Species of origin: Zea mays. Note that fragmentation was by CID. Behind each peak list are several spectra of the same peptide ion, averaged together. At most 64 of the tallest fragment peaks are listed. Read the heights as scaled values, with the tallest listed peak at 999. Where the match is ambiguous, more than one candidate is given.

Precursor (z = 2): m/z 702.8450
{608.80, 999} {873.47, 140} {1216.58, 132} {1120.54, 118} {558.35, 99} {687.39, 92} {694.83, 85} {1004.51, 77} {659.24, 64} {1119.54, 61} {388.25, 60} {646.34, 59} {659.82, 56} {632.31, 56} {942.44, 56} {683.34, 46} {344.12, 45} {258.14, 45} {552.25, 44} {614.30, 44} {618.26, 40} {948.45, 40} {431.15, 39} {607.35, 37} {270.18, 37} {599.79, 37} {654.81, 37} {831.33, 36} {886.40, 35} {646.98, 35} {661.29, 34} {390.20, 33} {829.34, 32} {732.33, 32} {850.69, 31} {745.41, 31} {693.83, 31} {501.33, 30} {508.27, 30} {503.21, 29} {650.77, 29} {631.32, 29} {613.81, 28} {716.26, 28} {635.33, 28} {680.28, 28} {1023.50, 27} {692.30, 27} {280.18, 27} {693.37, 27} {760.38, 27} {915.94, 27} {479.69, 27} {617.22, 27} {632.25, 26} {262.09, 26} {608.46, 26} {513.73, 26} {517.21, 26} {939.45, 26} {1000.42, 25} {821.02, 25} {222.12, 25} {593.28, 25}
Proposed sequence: STPDMWEGLIQK (0.99)
Theoretical neutral mass: 1403.6755 Da
Explained intensity: 52%
Bond coverage: 8 of 11
Order not fixed by the main ion series: S1-T2, I10-K12
Annotated peaks:
{608.80, 999}(y10++) {873.47, 140}(y7+) {1216.58, 132}(y10+) {1120.54, 118}(?) {558.35, 99}(y5+) {687.39, 92}(y6+) {694.83, 85}(?) {1004.51, 77}(y8+) {659.24, 64}(PDMWE internal) {1119.54, 61}(y9+) {388.25, 60}(y3+) {646.34, 59}(?) {659.82, 56}(?) {632.31, 56}(?) {942.44, 56}(?) {683.34, 46}(?) {344.12, 45}(PDM internal) {258.14, 45}(a3+) {552.25, 44}(?) {614.30, 44}(?) {618.26, 40}(?) {948.45, 40}(?) {431.15, 39}(?) {607.35, 37}(?) {270.18, 37}(?) {599.79, 37}(y10-H2O++) {654.81, 37}(?) {831.33, 36}(?) {886.40, 35}(?) {646.98, 35}(?) {661.29, 34}(?) {390.20, 33}(?) {829.34, 32}(?) {732.33, 32}(?) {850.69, 31}(?) {745.41, 31}(?) {693.83, 31}(p-H2O++) {501.33, 30}(y4+) {508.27, 30}(?) {503.21, 29}(?) {650.77, 29}(?) {631.32, 29}(?) {613.81, 28}(?) {716.26, 28}(PDMWEG internal) {635.33, 28}(?) {680.28, 28}(?) {1023.50, 27}(?) {692.30, 27}(?) {280.18, 27}(?) {693.37, 27}(?) {760.38, 27}(?) {915.94, 27}(?) {479.69, 27}(?) {617.22, 27}(?) {632.25, 26}(?) {262.09, 26}(?) {608.46, 26}(?) {513.73, 26}(?) {517.21, 26}(?) {939.45, 26}(?) {1000.42, 25}(?) {821.02, 25}(?) {222.12, 25}(?) {593.28, 25}(?)